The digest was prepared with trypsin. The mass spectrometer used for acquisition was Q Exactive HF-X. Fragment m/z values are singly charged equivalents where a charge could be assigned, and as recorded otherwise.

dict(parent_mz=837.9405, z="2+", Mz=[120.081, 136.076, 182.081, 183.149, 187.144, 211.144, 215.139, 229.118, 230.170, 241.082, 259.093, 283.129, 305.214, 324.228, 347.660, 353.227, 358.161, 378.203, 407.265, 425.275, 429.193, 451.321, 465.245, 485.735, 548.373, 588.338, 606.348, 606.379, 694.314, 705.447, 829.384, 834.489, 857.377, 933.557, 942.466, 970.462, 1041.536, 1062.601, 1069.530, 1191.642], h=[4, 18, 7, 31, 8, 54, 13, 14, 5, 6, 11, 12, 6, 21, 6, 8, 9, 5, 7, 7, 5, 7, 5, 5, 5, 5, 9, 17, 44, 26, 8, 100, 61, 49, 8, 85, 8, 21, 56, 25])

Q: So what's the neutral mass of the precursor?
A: Take the m/z, subtract 1.00728, multiply what remains by 2, and you get 1673.866 Da.

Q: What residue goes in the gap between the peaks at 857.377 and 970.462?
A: Observed 113.085, residue mass 113.084, matched to leucine or isoleucine (L/I).

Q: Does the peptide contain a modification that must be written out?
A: Yes, it bears a TMTpro tag on the N-terminus and carbamidomethylation on C1.

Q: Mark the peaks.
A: y1 +Y = 182.081, y2 +T = 283.129, y5 +PLL = 606.348, b1 +[+304.2071]-C[+57.0215] = 465.245, b3 +ND = 694.314, b4 +Y = 857.377, b5 +L = 970.462, b6 +V = 1069.530, y3-H2O = 378.203, y5-H2O = 588.338, a4 = 829.384, a5 = 942.466, a6 = 1041.536, int(PLL) = 324.228, int(PLLT) = 425.275, imm(Y) = 136.076, intact tag = 305.214

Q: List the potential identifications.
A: [+304.2071]-C[+57.0215]NDYLVPLLTY
How sure: secure

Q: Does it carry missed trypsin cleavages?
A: No, none.

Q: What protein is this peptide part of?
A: Titin (TTN, A0A9F5I8Y1), residues 13921 to 13931.

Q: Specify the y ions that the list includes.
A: y1, y2 and y5.

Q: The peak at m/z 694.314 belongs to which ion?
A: The m/z 694.314 peak is b3, meaning the first 3 residues (CND), charge 1+.